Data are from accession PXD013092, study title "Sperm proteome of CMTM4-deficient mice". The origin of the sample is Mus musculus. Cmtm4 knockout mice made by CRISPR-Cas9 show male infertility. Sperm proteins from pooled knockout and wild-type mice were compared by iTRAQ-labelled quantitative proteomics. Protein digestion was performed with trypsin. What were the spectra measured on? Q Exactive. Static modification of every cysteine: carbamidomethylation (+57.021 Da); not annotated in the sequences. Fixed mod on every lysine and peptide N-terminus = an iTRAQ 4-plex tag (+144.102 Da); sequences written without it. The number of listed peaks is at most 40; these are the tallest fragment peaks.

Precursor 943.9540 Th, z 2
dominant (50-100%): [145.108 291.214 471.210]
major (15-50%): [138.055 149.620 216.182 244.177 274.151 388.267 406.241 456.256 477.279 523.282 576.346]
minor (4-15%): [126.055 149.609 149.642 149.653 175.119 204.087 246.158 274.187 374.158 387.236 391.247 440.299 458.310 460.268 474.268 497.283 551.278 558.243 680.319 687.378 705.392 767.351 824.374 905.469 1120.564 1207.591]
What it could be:
1. VFCESGASAEEVADK - firm
Molecular formula: C74[13C]6H127N19[15N]2O29S
Precursor mass error: -1.9 ppm
Share of listed intensity explained: 57%
Cleavages seen: 12 of 14
Measured neutral mass: 1885.893 Da
Residues whose order the peaks leave open: A7-S8, A9-E10
Marked peaks: intact tag 145.11, a1 216.18, b1 244.18, y1-NH3 274.19, y1 291.21, b2 391.25, y2 406.24, y3 477.28, a3 523.28, b3 551.28, y4 576.35, b4 680.32, y5-H2O 687.38, y5 705.39, b5 767.35, b6 824.37, y7 905.47, y10 1120.56, y11 1207.59